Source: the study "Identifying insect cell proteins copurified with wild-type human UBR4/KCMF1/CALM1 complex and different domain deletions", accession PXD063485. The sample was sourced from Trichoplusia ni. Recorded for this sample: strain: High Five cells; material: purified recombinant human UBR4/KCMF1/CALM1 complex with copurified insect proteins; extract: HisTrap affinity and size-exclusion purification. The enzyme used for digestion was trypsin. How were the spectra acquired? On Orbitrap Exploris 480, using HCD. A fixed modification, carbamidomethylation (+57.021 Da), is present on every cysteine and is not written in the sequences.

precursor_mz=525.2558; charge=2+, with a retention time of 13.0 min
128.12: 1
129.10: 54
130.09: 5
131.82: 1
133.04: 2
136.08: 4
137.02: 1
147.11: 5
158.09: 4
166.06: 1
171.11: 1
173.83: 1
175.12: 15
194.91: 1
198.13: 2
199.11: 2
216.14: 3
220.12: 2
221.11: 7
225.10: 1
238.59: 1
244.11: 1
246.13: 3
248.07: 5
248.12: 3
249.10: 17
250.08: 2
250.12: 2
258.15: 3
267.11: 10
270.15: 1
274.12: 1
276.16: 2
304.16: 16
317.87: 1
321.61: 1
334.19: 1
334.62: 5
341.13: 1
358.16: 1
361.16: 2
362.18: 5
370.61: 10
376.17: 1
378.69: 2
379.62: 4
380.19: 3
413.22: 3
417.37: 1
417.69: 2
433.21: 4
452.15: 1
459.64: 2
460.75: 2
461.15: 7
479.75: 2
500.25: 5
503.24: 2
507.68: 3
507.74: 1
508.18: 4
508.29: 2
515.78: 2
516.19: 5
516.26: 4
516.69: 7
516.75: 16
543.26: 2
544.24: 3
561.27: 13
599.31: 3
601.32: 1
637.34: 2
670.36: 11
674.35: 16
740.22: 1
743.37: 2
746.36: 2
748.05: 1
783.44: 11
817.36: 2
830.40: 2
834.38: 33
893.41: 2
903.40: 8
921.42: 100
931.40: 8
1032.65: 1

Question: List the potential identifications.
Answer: KSCLQEER [firm]

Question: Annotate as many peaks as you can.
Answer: 175.12 y1; 304.16 y2; 433.21 y3; 561.27 y4; 674.35 y5; 834.38 y6; 417.69 y6^2+; 921.42 y7; 216.14 b2; 376.17 b3; 746.36 b6; 158.09 y1-NH3; 543.26 y4-H2O; 544.24 y4-NH3; 817.36 y6-NH3; 903.40 y7-H2O; 198.13 b2-H2O; 199.11 b2-NH3; 358.16 b3-H2O; 516.26 p-H2O^2+; 516.75 p-NH3^2+; 246.13 int. CL-CO; 248.07 int. SC; 274.12 int. CL; 361.16 int. SCL; 133.04 C(cam) immonium

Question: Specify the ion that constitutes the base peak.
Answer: It is y7 at m/z 921.42: the last 7 residues (SCLQEER), charge 1+.

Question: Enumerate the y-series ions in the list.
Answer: y1, y2, y3, y4, y5, y6 and y7.

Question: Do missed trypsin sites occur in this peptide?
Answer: 1 missed: after K1.